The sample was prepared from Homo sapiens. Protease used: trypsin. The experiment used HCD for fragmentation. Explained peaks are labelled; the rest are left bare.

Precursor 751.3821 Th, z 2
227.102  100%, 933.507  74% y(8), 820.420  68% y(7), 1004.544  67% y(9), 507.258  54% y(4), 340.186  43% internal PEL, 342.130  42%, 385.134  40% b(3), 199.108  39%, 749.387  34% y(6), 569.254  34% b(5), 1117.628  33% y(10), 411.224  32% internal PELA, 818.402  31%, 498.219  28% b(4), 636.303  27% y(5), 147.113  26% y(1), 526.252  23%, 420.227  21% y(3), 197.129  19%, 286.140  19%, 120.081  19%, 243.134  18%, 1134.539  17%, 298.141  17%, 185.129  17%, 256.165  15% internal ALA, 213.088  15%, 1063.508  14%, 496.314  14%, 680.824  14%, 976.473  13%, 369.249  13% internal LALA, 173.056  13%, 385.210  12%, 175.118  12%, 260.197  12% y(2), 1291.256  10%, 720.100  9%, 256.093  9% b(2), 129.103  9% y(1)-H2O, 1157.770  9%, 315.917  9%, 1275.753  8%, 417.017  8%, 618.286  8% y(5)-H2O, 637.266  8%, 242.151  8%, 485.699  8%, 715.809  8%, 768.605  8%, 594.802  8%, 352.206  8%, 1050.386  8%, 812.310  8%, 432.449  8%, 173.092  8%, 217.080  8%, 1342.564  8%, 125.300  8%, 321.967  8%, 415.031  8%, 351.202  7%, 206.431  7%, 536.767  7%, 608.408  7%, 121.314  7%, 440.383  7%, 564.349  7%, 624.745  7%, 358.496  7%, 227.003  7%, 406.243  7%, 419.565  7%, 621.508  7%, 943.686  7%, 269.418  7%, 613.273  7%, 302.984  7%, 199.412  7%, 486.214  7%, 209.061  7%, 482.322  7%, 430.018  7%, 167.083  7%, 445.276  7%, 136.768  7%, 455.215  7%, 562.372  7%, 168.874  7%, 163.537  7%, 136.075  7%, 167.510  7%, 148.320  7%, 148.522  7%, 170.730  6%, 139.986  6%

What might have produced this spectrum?
* [Carbamyl]-DPELALAIESC[Carbamidomethyl]LK | confident

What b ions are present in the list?
b2, b3, b4 and b5.

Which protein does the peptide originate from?
Structural maintenance of chromosomes protein 6 (SMC6, Q96SB8), residues 516 to 528.

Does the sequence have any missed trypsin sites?
The peptide contains none.